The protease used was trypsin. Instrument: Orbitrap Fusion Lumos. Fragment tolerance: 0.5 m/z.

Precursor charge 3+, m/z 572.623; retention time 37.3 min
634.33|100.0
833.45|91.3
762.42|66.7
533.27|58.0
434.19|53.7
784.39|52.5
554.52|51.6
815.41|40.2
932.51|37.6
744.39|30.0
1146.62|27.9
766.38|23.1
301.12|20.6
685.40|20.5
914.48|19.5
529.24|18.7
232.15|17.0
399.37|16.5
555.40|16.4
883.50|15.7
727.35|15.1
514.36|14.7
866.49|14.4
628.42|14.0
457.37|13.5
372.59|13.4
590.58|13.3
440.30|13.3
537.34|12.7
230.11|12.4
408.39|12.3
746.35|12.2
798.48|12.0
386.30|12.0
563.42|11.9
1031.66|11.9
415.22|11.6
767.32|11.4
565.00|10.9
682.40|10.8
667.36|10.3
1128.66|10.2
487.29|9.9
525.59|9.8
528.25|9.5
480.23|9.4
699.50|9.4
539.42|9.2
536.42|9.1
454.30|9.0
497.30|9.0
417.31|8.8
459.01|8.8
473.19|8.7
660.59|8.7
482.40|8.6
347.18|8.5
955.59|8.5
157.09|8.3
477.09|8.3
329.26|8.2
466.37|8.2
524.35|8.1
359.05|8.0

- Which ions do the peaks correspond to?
  232.15: y2 +GR; 347.18: y3 +D; 434.19: y4 +S; 533.27: y5 +V; 634.33: y6 +T; 762.42: y7 +Q; 833.45: y8 +A; 417.31: y8++; 932.51: y9 +V; 1031.66: y10 +V; 1146.62: y11 +D; 157.09: b2 +GV; 386.30: b4 +ND; 784.39: b8; 883.50: b9 +V; 744.39: y7-H2O; 667.36: b7-H2O; 766.38: b8-H2O; 685.40: b7 or b14++; 767.32: b8-H2O isotope

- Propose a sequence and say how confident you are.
    GVNDALDVVAQTVSDGR | 99%

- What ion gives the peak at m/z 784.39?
  The annotation at m/z 784.39 is b8, which stands for the first 8 residues (GVNDALDV), charge 1+.